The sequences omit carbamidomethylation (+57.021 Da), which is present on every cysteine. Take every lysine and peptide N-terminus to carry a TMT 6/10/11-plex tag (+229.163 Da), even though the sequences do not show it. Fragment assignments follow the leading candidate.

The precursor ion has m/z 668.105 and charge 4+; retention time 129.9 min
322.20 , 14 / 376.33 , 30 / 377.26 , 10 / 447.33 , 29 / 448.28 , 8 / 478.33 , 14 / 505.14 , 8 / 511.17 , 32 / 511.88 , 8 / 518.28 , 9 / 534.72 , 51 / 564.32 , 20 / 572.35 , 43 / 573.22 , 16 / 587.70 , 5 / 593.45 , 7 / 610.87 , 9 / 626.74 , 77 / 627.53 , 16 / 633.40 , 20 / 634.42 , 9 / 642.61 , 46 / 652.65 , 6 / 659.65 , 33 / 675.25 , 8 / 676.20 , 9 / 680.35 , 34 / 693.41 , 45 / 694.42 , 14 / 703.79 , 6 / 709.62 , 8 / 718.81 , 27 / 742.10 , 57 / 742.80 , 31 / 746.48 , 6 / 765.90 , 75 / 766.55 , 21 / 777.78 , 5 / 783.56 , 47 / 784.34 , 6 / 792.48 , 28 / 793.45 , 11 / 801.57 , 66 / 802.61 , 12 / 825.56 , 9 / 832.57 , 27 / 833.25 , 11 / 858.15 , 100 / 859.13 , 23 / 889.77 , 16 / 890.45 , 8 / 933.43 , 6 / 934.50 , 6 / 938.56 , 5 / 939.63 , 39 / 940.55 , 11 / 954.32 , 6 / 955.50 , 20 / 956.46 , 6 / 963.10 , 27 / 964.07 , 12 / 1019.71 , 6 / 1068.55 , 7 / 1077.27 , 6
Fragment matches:
y2 +FR	322.20
y4 +NQ	564.32
y5 +E	693.41
y6 +V	792.48
y7 +Y	955.50
y7++	478.33
y8 +L	1068.55
y10++ +LA	626.74
b8++	652.65
b9++ +N	709.62
b10++ +L	765.90
b11++ +A	801.57
b12++ +L	858.15
b13++ +Y	939.63
y7-NH3	938.56
y5 13C	694.42
y6 13C	793.45
y7 13C	956.46
Proposed peptide: EAGSQKDENLALYVENQFR
How sure: 0.99
Also possible: none
Molecular formula: C111[13C]8H187N29[15N]2O38; Matched intensity: 40%; Cleavages seen: 9 of 18; Species: Homo sapiens; Precursor neutral mass: 2668.391 Da; Stretches of unproven order: E1-E8, N16-Q17, F18-R19

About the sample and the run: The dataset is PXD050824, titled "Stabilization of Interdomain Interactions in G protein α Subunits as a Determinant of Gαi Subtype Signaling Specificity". The analysed material came from Homo sapiens. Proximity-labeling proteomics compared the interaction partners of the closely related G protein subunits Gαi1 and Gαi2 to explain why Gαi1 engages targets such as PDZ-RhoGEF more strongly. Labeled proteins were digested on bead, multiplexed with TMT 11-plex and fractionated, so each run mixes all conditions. Enzyme used for proteolysis: trypsin. Instrument used: Orbitrap Fusion. Fragmentation used: CID. Fragments were measured at unit resolution, so match them within 0.5 m/z.